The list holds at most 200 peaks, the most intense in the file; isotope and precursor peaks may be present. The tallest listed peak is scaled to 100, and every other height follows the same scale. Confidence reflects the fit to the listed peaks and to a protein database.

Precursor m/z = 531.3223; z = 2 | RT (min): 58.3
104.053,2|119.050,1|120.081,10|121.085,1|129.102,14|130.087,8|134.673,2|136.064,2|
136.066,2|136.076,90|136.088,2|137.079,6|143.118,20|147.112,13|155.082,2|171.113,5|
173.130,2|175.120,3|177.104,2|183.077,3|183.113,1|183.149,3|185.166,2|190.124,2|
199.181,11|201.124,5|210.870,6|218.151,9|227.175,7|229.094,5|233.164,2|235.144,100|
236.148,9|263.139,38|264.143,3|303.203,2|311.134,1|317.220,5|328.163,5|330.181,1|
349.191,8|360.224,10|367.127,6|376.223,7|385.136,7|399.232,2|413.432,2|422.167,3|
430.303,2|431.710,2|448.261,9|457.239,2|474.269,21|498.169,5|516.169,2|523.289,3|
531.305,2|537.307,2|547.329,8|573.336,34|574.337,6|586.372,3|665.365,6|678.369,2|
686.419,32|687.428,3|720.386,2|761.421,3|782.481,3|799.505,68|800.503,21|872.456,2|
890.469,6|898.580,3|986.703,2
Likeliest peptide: YVLLVNGGVK (99%)
Modifications: none | Molecular formula: C50H84N12O13 | Share of listed intensity explained: 74% | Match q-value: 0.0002 | Taxon: Clostridioides difficile | Neutral mass: 1060.630 Da | Residues the ladder does not order: G8-V9
What each peak is:
m/z 129.102: y1-H2O
m/z 130.087: y1-NH3
m/z 136.076: imm Y
m/z 137.079: imm Y M+1
m/z 147.112: y1
m/z 199.181: int LL-CO
m/z 227.175: int LL
m/z 229.094: int NGG
m/z 235.144: a2
m/z 236.148: a2 M+1
m/z 263.139: b2
m/z 264.143: b2 M+1
m/z 303.203: y3
m/z 328.163: int VNGG
m/z 360.224: y4
m/z 376.223: b3
m/z 457.239: y5-NH3
m/z 474.269: y5
m/z 573.336: y6
m/z 574.337: y6 M+1
m/z 686.419: y7
m/z 687.428: y7 M+1
m/z 782.481: y8-NH3
m/z 799.505: y8
m/z 800.503: y8 M+1
m/z 898.580: y9

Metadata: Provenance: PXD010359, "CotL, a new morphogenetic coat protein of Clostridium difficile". The biological material was derived from Clostridioides difficile 630. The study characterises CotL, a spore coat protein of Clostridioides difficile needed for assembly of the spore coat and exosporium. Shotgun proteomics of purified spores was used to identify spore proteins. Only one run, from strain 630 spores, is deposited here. Sample details: strain: 630; material: spores; extract: total spore proteins, urea 8 M. Digest: trypsin. Instrument and fragmentation method: Q Exactive HF, HCD.